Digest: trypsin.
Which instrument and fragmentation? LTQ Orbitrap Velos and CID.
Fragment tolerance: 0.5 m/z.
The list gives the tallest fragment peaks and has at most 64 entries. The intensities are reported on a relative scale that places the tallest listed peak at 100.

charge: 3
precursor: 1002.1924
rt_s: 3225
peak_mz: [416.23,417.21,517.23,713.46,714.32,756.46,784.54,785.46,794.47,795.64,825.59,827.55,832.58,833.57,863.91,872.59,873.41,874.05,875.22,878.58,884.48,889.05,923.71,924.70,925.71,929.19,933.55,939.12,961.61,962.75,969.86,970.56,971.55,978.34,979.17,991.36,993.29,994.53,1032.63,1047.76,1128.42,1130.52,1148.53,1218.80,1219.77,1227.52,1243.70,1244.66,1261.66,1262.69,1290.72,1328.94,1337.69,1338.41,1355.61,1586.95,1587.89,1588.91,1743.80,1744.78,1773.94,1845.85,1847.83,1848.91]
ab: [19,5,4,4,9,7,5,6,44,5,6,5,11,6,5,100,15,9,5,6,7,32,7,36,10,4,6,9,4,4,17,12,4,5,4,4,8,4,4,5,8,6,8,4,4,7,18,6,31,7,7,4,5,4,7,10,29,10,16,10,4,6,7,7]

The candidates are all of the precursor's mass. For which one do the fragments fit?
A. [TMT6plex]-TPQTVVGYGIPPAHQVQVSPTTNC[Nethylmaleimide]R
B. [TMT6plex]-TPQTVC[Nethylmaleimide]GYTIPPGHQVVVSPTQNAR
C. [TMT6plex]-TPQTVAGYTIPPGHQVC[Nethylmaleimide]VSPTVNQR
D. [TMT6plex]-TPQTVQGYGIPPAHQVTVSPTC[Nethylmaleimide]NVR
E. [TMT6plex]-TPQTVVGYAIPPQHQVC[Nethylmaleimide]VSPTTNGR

Option C. Ion matches (b and y): 5 for A, 5 for B, 20 for C, 5 for D and 5 for E.

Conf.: very high
Fragment ions:
- 714.32: y6
- 756.46: b5
- 825.59: b14²⁺
- 827.55: b6
- 872.59: y15²⁺
- 884.48: b7
- 889.05: b15²⁺
- 929.19: y16²⁺
- 939.12: b16²⁺
- 970.56: y17-H2O²⁺
- 1128.42: y9
- 1130.52: b9-H2O
- 1148.53: b9
- 1227.52: y10
- 1243.70: b10-H2O
- 1261.66: b10
- 1262.69: b10 iso1
- 1355.61: y11
- 1743.80: y15
- 1744.78: y15 iso1